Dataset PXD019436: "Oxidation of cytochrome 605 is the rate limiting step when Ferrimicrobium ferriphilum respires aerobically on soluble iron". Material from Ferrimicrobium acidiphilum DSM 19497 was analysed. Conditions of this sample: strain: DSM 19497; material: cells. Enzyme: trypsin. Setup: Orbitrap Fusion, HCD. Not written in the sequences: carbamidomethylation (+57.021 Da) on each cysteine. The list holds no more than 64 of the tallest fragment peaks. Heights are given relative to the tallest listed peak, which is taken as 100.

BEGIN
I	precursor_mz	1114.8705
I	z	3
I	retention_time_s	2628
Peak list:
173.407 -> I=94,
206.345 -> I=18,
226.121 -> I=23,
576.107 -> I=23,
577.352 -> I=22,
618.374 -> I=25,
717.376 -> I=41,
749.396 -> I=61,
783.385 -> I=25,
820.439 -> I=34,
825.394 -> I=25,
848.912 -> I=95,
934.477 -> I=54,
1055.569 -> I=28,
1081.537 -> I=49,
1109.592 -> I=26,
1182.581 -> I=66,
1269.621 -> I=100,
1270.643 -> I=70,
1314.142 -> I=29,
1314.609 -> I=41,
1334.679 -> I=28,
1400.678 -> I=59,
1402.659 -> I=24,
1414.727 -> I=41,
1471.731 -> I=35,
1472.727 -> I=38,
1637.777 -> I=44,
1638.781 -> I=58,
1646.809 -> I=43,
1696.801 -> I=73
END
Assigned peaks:
y12: 1269.62
y16++: 848.91
y16: 1696.80
y11: 1182.58
y7: 749.40
y13: 1400.68
y9: 934.48
y10: 1081.54
b17: 1646.81
b8: 717.38
y8: 820.44
b12: 1055.57
PQ internal: 226.12
y5: 577.35
Peptide matches:
  SLITSGASPAAVTTMEEPQAMSTFNAGDAAFLR - fairly confident
Theoretical neutral mass: 3341.5908 Da | Share of listed intensity explained: 54% | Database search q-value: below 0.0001 | Organism: Ferrimicrobium acidiphilum | Observed mass: 3341.590 Da | Order not shown by the fragments: S1-S8, P9-V12, T13-E17, P18-A20, G27-D28, A29-R33